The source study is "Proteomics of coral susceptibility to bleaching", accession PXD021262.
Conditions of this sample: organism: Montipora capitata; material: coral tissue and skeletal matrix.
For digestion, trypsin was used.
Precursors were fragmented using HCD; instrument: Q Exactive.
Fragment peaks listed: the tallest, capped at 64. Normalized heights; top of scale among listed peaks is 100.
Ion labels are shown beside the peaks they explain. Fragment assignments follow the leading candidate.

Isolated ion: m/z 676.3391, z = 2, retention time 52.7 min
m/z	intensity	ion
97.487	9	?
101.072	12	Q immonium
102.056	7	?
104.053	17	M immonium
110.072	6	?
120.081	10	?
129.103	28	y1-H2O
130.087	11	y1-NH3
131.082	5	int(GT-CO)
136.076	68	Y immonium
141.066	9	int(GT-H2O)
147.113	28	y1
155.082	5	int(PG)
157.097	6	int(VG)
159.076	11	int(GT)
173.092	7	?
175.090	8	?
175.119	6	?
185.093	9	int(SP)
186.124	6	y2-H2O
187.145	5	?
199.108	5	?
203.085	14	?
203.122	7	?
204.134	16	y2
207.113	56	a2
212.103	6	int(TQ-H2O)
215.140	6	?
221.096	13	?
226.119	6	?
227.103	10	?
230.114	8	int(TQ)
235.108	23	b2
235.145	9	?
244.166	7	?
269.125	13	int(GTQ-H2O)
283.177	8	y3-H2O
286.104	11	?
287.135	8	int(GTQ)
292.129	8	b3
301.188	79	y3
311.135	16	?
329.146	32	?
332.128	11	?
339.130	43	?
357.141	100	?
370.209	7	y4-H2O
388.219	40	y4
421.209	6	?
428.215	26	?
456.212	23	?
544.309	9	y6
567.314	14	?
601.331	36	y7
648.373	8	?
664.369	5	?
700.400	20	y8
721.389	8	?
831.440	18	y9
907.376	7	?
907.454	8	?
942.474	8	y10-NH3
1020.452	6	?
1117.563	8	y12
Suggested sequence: AYGTQMVGGVSPGK
Probability correct: 99%
Modifications: none | Formula: C58H94N16O19S | Monoisotopic mass: 1350.6602 Da | Error: +2.6 ppm | Order not shown by the fragments: A1-Y2, T4-Q5, G9-V10